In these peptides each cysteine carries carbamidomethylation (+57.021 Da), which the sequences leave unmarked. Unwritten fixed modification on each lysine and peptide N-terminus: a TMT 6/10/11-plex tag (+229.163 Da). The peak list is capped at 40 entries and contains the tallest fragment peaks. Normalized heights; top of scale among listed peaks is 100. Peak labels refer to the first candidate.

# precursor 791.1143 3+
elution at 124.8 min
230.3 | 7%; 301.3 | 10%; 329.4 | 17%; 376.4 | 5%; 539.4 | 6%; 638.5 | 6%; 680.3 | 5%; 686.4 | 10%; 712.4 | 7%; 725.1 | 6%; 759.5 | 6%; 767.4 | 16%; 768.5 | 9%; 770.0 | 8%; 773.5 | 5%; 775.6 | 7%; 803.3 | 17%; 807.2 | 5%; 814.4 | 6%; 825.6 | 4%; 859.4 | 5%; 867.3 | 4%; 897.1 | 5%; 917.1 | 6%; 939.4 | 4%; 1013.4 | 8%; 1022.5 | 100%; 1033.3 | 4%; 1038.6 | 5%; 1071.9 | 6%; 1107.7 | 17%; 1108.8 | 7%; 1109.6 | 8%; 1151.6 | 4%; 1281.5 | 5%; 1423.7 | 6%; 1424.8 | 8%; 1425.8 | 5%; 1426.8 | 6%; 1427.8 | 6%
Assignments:
301.3: a_1+
329.4: b_1+
376.4: y_1+
539.4: y_2+
638.5: y_3+
767.4: y_4+
768.5: y_4+ iso1
773.5: b_5-H2O+
803.3: b_10++
917.1: b_12++
1013.4: y_6+ or y_13-H2O++
1022.5: y_13++
ID: VPSYDPLKMDEVYK (0.90)
Error: +4.1 ppm
Matched intensity: 54%
Order not shown by the fragments: P2-D10

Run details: The sample was prepared from Homo sapiens. The sample: run type: fraction series; material: hiPSC-derived pancreatic endocrine cells and adult pancreatic islets (mixed in TMT pool); extract: basic pH reversed-phase peptide fraction. Proteins were cut into peptides with trypsin. Fragmentation was carried out by CID, with Orbitrap Fusion as the instrument. Low-resolution MS/MS; allow 0.5 m/z on fragment masses.